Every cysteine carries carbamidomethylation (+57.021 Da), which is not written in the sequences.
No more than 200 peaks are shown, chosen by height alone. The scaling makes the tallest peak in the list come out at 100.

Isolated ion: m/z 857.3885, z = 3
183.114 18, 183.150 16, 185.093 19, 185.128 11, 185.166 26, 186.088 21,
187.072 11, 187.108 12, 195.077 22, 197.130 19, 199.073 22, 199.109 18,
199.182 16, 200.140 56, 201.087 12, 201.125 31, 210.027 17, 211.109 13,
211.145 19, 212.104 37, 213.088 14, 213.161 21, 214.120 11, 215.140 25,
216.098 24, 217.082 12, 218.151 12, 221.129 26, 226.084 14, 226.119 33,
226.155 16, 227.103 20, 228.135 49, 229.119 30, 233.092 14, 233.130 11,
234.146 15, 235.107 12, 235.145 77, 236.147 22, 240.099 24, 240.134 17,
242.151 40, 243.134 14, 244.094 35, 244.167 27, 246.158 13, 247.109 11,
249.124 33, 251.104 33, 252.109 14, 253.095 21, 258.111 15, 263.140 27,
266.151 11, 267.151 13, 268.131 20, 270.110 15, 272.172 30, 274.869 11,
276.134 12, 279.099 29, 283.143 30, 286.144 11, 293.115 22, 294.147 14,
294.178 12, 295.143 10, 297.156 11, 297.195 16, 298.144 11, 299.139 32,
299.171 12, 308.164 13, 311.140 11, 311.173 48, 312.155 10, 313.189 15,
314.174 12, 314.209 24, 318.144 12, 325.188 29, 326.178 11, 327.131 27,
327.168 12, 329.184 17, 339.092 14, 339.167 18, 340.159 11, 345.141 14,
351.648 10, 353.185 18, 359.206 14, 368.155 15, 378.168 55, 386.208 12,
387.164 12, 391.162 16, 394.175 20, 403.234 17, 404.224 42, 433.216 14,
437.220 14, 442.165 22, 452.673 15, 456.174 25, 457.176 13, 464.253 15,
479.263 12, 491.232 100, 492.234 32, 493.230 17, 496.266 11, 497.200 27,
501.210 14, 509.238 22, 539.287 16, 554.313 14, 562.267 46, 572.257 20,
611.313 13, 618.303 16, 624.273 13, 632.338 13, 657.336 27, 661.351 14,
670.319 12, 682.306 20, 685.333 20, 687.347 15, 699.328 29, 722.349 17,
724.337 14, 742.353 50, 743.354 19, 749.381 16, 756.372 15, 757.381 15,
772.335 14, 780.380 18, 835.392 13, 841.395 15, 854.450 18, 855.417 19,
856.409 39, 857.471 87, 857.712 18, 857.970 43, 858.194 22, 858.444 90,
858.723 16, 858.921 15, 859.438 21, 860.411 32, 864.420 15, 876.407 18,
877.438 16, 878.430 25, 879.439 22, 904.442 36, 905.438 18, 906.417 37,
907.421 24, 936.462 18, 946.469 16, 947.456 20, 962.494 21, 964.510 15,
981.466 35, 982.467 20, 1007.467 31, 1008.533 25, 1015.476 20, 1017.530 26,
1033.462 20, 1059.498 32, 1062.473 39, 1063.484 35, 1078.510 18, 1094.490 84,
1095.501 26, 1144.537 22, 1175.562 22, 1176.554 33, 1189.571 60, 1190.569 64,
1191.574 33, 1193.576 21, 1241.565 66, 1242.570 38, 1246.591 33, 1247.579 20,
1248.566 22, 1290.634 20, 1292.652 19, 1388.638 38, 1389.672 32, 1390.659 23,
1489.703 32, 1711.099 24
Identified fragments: {"234.15": "y2 +SK", "394.18": "y3 +C", "491.23": "y4 +P", "562.27": "y5 +A", "699.33": "y6 +H", "1062.47": "y9 +AEY", "1175.56": "y10 +I", "1246.59": "y11 +A", "263.14": "b2 +VY", "378.17": "b3 +D", "682.31": "y6-NH3", "860.41": "y15-H2O²⁺", "235.15": "a2", "236.15": "a2 13C", "492.23": "y4 13C", "1063.48": "y9 13C"}
Best match: VYDYYETNEFAIAEYHAPCSK, probability 90%
Calculated mass: 2569.1108 Da
Explained intensity: 13%
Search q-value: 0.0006
Neutral mass: 2569.144 Da

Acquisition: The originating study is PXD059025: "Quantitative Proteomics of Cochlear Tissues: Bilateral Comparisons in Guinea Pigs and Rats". The study covers Rattus norvegicus and Cavia porcellus. Recorded for this sample: run type: fraction series; material: cochlea (whole tissue); health: healthy; extract: SDS-PAGE in-gel trypsin digest; fraction: gel slice 2. The digest was prepared with trypsin. Recorded with HCD fragmentation (instrument: Q Exactive).